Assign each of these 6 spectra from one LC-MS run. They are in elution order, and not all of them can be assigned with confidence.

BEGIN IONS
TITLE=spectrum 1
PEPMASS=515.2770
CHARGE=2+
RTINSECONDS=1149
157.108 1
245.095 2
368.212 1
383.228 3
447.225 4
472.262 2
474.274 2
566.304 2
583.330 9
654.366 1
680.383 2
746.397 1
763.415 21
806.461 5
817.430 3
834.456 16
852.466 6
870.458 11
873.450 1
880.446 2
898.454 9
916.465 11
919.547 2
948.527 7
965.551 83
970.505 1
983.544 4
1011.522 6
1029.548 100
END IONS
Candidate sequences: {"RPNSKPM(+15.99)AL": "90%"}
Calculated monoisotopic mass: 1028.5437 Da
Error: -4.1 ppm
Peak annotations: {"y(4)-CH4SO": 383.228, "y(4)": 447.225, "b(5)-NH3": 566.304, "b(5)": 583.330, "b(6)": 680.383, "b(7)-CH4SO": 763.415, "b(8)-CH4SO": 834.456, "a(8)": 870.458, "y(8)": 873.450, "b(8)-H2O": 880.446, "b(8)": 898.454, "precursor": 1029.548}

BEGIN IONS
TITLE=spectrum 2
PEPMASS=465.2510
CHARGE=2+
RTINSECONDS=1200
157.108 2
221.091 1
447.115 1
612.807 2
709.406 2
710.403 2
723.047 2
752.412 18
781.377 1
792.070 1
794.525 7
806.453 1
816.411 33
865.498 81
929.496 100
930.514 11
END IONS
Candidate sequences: unidentified

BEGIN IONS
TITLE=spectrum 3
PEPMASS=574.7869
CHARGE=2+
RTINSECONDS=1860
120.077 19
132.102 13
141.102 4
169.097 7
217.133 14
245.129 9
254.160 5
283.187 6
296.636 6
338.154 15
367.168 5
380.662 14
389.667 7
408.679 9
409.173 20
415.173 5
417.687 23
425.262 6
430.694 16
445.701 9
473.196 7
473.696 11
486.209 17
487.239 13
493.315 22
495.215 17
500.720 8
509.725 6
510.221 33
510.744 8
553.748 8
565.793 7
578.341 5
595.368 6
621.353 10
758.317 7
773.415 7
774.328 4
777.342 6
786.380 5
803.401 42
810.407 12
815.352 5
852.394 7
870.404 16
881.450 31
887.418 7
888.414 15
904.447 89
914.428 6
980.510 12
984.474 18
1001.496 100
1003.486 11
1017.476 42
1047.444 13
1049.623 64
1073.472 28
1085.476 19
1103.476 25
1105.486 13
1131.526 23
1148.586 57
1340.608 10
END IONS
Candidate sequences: {"FPTGNRESQL": "90%"}
Calculated monoisotopic mass: 1147.5622 Da
Error: -2.6 ppm
Peak annotations: {"y(1)": 132.102, "a(2)": 217.133, "b(2)": 245.129, "y(7)-NH3": 786.380, "y(7)": 803.401, "y(8)-NH3": 887.418, "y(8)": 904.447, "y(9)-NH3": 984.474, "y(9)": 1001.496, "b(9)": 1017.476}

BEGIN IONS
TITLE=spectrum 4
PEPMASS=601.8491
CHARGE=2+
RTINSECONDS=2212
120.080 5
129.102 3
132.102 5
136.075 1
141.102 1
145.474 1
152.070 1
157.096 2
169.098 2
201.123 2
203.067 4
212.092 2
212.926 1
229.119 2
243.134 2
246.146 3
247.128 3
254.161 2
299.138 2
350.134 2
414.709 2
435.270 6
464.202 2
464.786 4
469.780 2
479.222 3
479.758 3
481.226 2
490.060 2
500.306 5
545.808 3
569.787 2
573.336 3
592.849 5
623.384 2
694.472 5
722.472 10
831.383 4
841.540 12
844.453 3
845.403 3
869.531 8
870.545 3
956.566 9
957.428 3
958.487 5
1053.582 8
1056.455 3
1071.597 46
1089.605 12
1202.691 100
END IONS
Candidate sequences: {"LPRKAGVFSDL": "90%"}
Calculated monoisotopic mass: 1201.6819 Da
Error: +1.4 ppm
Peak annotations: {"imm. F": 120.080, "y(1)": 132.102, "y(2)-H2O": 229.119, "y(2)": 247.128, "int FSD": 350.134, "b(8)^2+": 435.270, "b(9)-H2O^2+": 469.780, "y(4)": 481.226, "precursor-H2O^2+": 592.849, "a(7)": 694.472, "b(7)": 722.472, "a(8)": 841.540, "b(8)": 869.531, "b(9)": 956.566, "b(10)-H2O": 1053.582, "b(10)": 1071.597, "y(10)": 1089.605, "precursor": 1202.691}

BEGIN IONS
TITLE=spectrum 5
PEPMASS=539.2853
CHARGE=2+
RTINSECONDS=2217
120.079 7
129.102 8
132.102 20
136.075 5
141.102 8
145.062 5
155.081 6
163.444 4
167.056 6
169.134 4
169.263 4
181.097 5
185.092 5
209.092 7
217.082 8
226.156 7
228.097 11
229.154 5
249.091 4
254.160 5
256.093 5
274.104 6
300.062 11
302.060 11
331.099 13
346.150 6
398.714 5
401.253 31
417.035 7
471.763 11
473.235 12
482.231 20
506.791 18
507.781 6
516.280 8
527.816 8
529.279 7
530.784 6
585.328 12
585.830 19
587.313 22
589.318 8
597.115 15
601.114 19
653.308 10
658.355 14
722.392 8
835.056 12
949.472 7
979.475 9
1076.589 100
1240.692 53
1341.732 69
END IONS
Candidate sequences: unassigned

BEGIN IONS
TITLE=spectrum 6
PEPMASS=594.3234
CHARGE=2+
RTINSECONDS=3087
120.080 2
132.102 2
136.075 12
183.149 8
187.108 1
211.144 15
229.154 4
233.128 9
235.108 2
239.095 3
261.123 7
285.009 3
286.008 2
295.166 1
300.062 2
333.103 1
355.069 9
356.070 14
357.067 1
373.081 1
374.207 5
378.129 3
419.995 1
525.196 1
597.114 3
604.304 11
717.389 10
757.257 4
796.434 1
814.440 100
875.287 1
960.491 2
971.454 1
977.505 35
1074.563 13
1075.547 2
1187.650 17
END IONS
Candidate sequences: {"LPYPLGSRDGL": "98%"}
Calculated monoisotopic mass: 1186.6346 Da
Error: -2.0 ppm
Peak annotations: {"y(1)": 132.102, "imm. Y": 136.075, "a(2)": 183.149, "b(2)": 211.144, "int PY-CO": 233.128, "int PY": 261.123, "b(3)": 374.207, "y(6)": 604.304, "y(7)": 717.389, "y(8)-H2O": 796.434, "y(8)": 814.440, "y(9)": 977.505, "y(10)": 1074.563}

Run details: Derived from Homo sapiens. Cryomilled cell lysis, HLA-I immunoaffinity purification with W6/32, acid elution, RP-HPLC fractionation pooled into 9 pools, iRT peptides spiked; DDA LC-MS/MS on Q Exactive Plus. Sample conditions: strain: C1R.B*07:02; material: B-lymphoblastoid cells; genotype: transfected with HLA-B*07:02; treatment: uninfected; extract: HLA class I peptides immunopurified with W6/32 antibody; fraction: pool 2. Was there a digestion step? No, the peptides were measured without protease treatment.